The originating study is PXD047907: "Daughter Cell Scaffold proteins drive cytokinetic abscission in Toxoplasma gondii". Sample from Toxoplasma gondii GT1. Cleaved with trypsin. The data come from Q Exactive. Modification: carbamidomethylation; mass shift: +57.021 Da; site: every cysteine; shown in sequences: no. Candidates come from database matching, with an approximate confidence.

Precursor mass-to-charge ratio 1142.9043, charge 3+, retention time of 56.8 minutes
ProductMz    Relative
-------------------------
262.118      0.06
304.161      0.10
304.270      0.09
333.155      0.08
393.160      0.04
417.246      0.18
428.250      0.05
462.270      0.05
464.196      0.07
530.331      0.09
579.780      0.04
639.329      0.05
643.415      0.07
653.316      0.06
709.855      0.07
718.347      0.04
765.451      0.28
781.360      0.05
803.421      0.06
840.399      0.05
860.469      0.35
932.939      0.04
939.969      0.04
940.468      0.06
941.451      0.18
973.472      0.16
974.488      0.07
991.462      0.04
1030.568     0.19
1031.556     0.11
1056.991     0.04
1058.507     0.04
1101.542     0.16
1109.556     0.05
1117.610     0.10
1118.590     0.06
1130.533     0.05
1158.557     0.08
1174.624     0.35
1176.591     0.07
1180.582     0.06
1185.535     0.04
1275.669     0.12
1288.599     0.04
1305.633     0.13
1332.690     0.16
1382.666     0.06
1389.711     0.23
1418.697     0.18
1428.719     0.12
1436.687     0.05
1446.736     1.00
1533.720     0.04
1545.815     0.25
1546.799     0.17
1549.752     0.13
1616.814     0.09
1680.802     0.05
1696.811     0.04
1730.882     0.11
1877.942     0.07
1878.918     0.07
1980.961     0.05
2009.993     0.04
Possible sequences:
1. KLADNCTGLQGFLMFNAVGGGTGSGLGCLLLER 0.99
Mods: only the fixed ones | Formula: C147H240N42O46S3 | Monoisotopic mass: 3425.6894 Da | Explained intensity: 74% | Backbone bonds with an ion: 22 of 32 | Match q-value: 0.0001 | Protein: Tubulin alpha chain (P10873) | Observed mass: 3425.691 Da
Labelled peaks: 1446.736 (y15); 1174.624 (y11); 860.469 (y7); 1545.815 (y16); 1389.711 (y14); 1030.568 (y9); 941.451 (b17^2); 1418.697 (b13); 417.246 (y3); 1101.542 (b10); 1332.690 (y13); 973.472 (b9); 1305.633 (b12); 1549.752 (b14); 1275.669 (y12); 1428.719 (y15-18); 1730.882 (y18); 1117.610 (y10); 304.161 (y2); 1616.814 (y17); 530.331 (y4); 333.155 (int QGF); 1158.557 (b11); 643.415 (y5); 1877.942 (y19); 709.855 (b13^2); 464.196 (int MFNA); 262.118 (int FN); 653.316 (b12^2); 840.399 (b15-17^2); 428.250 (b4); 1980.961 (b18); 393.160 (int MFN); 1288.599 (b12-17); 932.939 (b17-17^2); 1696.811 (b15); 579.780 (b11^2)